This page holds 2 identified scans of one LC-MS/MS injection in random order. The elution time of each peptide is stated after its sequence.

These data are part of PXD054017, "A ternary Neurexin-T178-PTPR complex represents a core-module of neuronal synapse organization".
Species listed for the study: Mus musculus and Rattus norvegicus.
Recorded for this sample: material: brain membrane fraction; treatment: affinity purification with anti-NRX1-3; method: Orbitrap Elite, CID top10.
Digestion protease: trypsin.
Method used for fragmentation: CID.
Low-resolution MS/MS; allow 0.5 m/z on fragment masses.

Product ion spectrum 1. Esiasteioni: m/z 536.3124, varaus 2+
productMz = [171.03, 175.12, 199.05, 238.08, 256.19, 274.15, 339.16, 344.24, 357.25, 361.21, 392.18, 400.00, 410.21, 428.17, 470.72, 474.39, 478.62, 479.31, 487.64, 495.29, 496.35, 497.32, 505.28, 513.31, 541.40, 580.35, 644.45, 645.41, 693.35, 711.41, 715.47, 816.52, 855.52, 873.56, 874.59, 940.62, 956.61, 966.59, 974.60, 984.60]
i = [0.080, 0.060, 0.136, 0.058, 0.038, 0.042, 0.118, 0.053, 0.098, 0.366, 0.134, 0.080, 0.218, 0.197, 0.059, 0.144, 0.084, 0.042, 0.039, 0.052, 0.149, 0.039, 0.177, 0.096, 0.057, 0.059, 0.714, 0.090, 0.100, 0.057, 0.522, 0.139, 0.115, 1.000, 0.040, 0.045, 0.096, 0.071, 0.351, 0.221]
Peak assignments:
171.03	a2
175.12	y1
199.05	b2
238.08	b3-18
274.15	y2
339.16	b4-18
344.24	y3-17
357.25	b4
361.21	y3
410.21	b5-18
428.17	b5
474.39	y4
513.31	y5-18 or a6
541.40	b6
580.35	b7-18
644.45	y6
645.41	y6 13C
693.35	b8-18
711.41	b8
715.47	y7
816.52	y8
855.52	y9-18
873.56	y9
874.59	y9 13C
956.61	y10-18
974.60	y10
Suggested sequence: PTGTALGISVR
Reliability: very strong, 99%
Other possibilities: none
Elution time: 40.4 minutes

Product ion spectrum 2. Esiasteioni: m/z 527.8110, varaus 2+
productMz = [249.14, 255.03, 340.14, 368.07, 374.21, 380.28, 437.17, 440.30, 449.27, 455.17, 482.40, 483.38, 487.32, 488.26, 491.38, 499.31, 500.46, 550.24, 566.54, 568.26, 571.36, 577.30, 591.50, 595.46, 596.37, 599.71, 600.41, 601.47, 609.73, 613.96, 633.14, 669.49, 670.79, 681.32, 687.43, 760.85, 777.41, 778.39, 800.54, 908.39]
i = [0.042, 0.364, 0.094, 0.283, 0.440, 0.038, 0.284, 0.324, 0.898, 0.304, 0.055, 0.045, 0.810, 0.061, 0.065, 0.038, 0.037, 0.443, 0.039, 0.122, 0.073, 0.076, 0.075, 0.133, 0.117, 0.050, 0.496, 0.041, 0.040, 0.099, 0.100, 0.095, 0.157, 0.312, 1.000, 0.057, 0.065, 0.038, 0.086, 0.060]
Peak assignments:
255.03	b2
340.14	a3
368.07	b3
374.21	y3
437.17	b4-18
449.27	y8(2+)
455.17	b4
487.32	y4
488.26	y4 13C
550.24	b5-18
568.26	b5
600.41	y5
601.47	y5 13C
669.49	y6-18
681.32	b6
687.43	y6
777.41	b7-18
800.54	y7
908.39	b8
Suggested sequence: [Formyl]-EPLSLINLK
Reliability: strong, 90%
Other possibilities: none
Elution time: 70.4 minutes